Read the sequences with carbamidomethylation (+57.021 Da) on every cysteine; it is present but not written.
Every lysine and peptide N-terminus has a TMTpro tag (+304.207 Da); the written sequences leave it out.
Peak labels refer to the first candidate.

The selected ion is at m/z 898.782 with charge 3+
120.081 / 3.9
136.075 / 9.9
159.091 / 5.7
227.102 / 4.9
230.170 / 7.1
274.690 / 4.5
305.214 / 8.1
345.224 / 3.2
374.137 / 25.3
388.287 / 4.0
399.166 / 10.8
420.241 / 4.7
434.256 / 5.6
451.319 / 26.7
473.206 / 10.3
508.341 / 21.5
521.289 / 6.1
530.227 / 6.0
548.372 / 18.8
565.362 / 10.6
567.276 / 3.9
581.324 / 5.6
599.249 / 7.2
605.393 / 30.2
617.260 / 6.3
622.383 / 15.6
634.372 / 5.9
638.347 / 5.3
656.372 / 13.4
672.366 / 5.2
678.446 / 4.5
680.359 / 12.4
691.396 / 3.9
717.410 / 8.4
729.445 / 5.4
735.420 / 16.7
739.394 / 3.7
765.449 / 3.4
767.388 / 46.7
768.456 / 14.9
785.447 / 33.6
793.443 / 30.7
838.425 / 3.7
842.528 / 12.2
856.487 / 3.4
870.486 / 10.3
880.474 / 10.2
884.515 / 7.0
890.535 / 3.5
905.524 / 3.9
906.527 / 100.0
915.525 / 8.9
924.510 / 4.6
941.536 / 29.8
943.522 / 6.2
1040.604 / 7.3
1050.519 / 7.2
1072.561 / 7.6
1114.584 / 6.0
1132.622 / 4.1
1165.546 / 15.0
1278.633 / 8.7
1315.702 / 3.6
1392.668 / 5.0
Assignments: b4 = 767.39, y3 = 605.39, y1 = 451.32, y2 = 548.37, b7 = 1165.55, y4 = 768.46, internal PWD = 399.17, imm. Y = 136.08, y5 = 915.53, b8 = 1278.63, cleaved tag = 305.21, b6 = 1050.52, imm. W = 159.09, b1 = 434.26, b2 = 581.32, b3 = 638.35, b9 = 1392.67, y2^2+ = 274.69, imm. F = 120.08, a4 = 739.39
Proposed peptides:
1. EFGEPWDLNSGDGAFYGPK, 99%
Modifications: only the fixed ones | Molecular formula: C112[13C]14H178N24[15N]4O37 | Calculated monoisotopic mass: 2693.3259 Da | Matched intensity: 33% | Protein match: Threonine--tRNA ligase, mitochondrial (TARS2, Q9BW92) | Protein positions: 521-539 | Taxon: Homo sapiens | Measured neutral mass: 2693.324 Da

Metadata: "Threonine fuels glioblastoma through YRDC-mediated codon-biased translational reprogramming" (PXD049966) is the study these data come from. Organism(s): Homo sapiens. Recorded for this sample: strain: GSC456; material: glioblastoma stem cells; health: glioblastoma; fraction: 04. Peptides were produced with trypsin as the protease. Fragmentation by HCD; spectra measured on Orbitrap Fusion Lumos.